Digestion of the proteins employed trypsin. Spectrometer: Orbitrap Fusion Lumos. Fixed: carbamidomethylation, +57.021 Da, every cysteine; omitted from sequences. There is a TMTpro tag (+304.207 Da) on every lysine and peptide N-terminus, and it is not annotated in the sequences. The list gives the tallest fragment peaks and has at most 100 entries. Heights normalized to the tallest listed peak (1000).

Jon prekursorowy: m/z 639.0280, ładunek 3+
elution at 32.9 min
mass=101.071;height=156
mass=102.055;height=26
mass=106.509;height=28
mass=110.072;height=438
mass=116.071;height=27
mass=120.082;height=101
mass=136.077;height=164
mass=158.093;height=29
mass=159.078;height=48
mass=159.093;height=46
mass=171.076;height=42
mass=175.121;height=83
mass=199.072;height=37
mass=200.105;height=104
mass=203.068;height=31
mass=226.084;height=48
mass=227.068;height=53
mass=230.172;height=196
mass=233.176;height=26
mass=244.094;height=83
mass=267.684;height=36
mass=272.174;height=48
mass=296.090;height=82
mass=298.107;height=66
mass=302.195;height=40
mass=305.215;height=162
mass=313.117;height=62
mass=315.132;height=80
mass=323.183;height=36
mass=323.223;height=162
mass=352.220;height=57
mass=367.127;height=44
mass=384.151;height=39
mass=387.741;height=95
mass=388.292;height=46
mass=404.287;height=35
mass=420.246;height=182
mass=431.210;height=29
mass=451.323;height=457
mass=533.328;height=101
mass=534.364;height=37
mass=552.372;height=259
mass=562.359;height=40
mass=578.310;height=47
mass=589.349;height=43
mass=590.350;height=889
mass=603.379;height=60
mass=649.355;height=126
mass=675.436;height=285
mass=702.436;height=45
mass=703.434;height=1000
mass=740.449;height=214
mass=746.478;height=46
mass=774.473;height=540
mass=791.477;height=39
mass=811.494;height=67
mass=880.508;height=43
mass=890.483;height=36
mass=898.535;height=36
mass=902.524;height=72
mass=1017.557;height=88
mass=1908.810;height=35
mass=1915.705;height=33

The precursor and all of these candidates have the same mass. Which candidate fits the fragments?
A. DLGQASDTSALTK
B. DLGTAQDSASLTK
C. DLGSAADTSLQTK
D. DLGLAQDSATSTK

Selected: D, DLGLAQDSATSTK. Matched b and y ions stand at 5 for A, 6 for B, 5 for C and 11 for D.

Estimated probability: 0.99
Matched peaks:
immonium Q 101.071
int(SA) 159.078
int(AQ) 200.105
int(DS) 203.068
int(QD) 244.094
y2-H2O^2+ 267.684
tag ion 305.215
int(AQD) 315.132
b1 420.246
y1 451.323
b2 533.328
y2-H2O 534.364
y2 552.372
a3 562.359
b3 590.350
a4 675.436
b4 703.434
y4 740.449
a5 746.478
b5 774.473
y5 811.494
y6-H2O 880.508
b6 902.524
b7 1017.557